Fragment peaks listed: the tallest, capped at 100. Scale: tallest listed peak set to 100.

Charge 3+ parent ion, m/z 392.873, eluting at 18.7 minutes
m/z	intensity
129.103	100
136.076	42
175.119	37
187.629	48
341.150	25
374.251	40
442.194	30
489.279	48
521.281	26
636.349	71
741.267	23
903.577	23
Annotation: 175.12: y1 +R, 374.25: y3 +AK, 187.63: y3 2+, 489.28: y4 +D, 636.35: y5 +F, 341.15: b3 +PEN, 442.19: b4 +T
Leading candidate: PENTVFDAKR
Certainty: 99%
Molecular formula: C51H81N15O17; Monoisotopic mass: 1175.5935 Da; Bond coverage: 6 of 9; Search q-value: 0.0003

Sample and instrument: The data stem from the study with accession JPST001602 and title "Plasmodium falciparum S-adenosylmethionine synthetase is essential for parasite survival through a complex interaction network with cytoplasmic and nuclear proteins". Conditions of this sample: organism: Plasmodium falciparum; strain: NF54; extract: streptavidin pull-down of biotinylated proteins; method: nanoLC-MS/MS Orbitrap Exploris 480 DDA positive mode. Peptides were produced with trypsin as the protease. Which fragmentation method? HCD.